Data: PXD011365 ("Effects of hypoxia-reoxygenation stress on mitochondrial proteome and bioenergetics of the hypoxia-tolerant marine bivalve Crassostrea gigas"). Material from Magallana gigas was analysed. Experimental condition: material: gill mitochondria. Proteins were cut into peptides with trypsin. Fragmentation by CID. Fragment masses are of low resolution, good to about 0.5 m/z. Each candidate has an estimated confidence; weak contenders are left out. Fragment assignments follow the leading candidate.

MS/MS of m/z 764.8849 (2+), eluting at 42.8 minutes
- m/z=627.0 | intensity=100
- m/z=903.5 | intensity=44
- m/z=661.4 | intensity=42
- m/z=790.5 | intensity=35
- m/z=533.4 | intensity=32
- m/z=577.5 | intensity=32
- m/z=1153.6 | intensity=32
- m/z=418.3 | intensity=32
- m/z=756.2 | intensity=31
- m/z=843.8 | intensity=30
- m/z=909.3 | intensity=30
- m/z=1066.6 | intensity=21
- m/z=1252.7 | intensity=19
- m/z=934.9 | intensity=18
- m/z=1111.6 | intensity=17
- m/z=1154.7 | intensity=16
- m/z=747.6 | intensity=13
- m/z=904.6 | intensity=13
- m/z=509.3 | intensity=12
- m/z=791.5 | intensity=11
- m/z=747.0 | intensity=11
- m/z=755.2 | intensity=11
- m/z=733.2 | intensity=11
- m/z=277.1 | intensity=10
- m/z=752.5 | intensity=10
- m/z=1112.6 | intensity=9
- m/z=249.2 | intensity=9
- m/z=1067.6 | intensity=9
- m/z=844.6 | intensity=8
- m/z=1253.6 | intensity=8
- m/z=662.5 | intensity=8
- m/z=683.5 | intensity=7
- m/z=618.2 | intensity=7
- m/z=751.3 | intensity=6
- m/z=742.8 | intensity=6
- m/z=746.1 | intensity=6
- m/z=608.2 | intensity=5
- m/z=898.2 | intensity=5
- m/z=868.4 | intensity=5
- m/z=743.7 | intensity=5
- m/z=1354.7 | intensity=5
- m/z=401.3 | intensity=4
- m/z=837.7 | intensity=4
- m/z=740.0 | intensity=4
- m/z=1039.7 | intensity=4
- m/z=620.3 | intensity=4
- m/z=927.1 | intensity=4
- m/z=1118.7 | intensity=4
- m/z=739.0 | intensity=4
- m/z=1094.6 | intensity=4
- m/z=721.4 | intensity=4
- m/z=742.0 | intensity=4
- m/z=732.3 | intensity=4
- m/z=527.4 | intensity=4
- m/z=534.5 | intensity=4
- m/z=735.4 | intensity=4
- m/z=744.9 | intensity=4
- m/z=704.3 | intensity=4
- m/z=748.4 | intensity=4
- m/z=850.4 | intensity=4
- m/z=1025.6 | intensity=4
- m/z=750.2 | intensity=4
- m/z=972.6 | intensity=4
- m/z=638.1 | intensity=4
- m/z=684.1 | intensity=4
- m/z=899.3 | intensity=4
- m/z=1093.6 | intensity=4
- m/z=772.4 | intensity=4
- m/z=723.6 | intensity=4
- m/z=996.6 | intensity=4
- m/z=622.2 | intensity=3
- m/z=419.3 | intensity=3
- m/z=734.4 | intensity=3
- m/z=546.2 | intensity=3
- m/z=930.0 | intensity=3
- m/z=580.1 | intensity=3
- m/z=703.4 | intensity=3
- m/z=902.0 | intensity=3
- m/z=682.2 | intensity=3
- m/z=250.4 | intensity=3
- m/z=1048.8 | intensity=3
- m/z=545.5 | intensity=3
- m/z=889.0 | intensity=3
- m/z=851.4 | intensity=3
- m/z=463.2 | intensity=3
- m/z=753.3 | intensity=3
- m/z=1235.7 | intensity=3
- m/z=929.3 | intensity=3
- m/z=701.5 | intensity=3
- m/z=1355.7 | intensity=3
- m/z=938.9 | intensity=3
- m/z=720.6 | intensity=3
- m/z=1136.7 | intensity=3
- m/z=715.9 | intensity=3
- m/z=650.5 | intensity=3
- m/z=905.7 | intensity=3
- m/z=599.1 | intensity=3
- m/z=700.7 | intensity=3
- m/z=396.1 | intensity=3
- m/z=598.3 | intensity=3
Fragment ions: y3 +NER (418.3), y4 +D (533.4), y5 +K (661.4), y6 +E (790.5), y7 +L (903.5), y8 +Y (1066.6), y9 +S (1153.6), y9++ (577.5), y10 +V (1252.7), y10++ (627.0), y11++ +I (683.5), b2 +YI (277.1), b7 (868.4), b8 +K (996.6), b9 +D (1111.6), b11 +NE (1354.7), y3-NH3 (401.3), y6-H2O (772.4), y10-NH3 (1235.7), b6-H2O (721.4), b7-H2O (850.4), b9-H2O (1093.6), b9-NH3 (1094.6), a2 (249.2), a5 (598.3), precursor-H2O++ (756.2), y3 isotope (419.3), y4 isotope (534.5), y5 isotope (662.5), y6 isotope (791.5), y7 isotope (904.6), y8 isotope (1067.6), b9 isotope (1112.6), y9 isotope (1154.7), y10 isotope (1253.6), b11 isotope (1355.7)
Proposed sequence: YIVSYLEKDNER
Probability: 99%
Modifications: none
Mass error: -1.1 ppm
Share of listed intensity explained: 63%
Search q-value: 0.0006
From protein: Sortilin-related receptor (CGI_10011205, K1QXA9)
Residues: 1459-1470
Species: Magallana gigas
Precursor neutral mass: 1527.755 Da